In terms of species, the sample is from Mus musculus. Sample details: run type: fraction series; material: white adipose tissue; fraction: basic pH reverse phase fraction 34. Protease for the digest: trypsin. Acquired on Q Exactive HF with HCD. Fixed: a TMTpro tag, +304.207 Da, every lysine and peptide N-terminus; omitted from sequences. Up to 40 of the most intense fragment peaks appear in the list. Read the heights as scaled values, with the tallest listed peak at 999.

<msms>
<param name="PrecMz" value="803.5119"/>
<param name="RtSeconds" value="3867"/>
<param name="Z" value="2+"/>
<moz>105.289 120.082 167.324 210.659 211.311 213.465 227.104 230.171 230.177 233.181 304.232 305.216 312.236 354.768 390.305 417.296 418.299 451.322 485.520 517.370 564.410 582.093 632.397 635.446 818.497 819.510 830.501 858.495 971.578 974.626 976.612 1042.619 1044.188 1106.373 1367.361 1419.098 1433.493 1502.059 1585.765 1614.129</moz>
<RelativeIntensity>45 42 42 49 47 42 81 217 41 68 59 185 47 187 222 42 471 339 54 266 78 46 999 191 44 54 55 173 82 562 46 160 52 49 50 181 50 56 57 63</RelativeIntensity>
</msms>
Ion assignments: 451.322 is y1 +K | 564.410 is y2 +L | 635.446 is y3 +A | 974.626 is y6 +PEI | 418.299 is b1 +I | 517.370 is b2 +V | 632.397 is b3 +D | 858.495 is b5 +PE | 971.578 is b6 +I | 1042.619 is b7 +A | 390.305 is a1 | 830.501 is a5 | 227.104 is int PE | 305.216 is cleaved tag
Candidate: IVDPEIALK - 99%
PTMs: only the fixed ones; Elemental formula: C62[13C]14H130N12[15N]4O20; Calculated mass: 1604.9998 Da; Precursor error: +5.9 ppm; Cleavages seen: 7 of 8; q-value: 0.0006; Residues the ladder does not order: P4-E5